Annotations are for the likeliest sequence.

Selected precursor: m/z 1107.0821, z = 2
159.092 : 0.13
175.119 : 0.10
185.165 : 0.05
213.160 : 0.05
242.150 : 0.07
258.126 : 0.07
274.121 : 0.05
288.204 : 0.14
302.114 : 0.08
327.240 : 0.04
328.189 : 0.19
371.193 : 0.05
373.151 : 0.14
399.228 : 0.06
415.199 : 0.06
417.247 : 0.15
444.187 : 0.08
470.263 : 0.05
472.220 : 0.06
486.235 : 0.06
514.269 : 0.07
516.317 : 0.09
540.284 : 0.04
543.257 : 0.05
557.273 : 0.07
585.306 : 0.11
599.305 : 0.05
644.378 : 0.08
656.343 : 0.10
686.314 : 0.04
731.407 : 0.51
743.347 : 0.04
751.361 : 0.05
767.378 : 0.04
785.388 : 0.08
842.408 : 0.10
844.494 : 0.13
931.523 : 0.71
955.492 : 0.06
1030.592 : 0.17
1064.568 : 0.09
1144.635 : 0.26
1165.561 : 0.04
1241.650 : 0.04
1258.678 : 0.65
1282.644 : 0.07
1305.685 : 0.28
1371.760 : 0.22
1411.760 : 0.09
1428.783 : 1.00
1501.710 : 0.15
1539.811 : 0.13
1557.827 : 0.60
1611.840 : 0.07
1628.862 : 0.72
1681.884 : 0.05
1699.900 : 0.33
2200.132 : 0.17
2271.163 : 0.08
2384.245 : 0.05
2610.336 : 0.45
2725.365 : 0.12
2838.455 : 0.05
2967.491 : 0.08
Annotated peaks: 175.12 -> y1, 288.20 -> y2, 417.25 -> y3, 516.32 -> y4, 644.38 -> y5, 731.41 -> y6, 844.49 -> y7, 931.52 -> y8, 1030.59 -> y9, 1144.64 -> y10, 1258.68 -> y11, 1371.76 -> y12, 1428.78 -> y13, 1557.83 -> y14, 1628.86 -> y15, 1699.90 -> y16, 213.16 -> b2, 328.19 -> b3, 514.27 -> b4, 585.31 -> b5, 656.34 -> b6, 785.39 -> b7, 842.41 -> b8, 955.49 -> b9, 1282.64 -> b12, 1241.65 -> y11-NH3, 1411.76 -> y13-NH3, 1539.81 -> y14-H2O, 1611.84 -> y15-NH3, 1681.88 -> y16-H2O, 767.38 -> b7-H2O, 1165.56 -> b11-H2O, 185.17 -> a2, 258.13 -> WA internal, 274.12 -> DW-CO internal, 302.11 -> DW internal, 371.19 -> AEGL internal, 373.15 -> DWA internal, 415.20 -> LDW internal, 444.19 -> DWAA internal, 470.26 -> QVEL internal, 486.24 -> LDWA internal, 159.09 -> imm. W
Call: VLDWAAEGLNNVSISQVELR
Certainty: firm, 99%
Next best: none in contention
Mods: none | Chemical formula: C97H157N27O32 | Bonds covered: 18 of 19 | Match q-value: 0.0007 | Observed mass: 2212.150 Da | Residues the ladder does not order: V1-L2

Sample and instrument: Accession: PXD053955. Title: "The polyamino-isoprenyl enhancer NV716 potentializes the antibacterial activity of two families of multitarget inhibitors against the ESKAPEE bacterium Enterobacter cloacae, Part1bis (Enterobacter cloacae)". Sample origin: Enterobacter cloacae. Sample details: strain: ATCC 23355; material: cell lysate; extract: streptavidin enrichment of click-labelled proteins. Peptides were produced with trypsin as the protease. The instrument used was Q Exactive Plus. Fragments with a clear isotope pattern were recalculated as singly charged ions.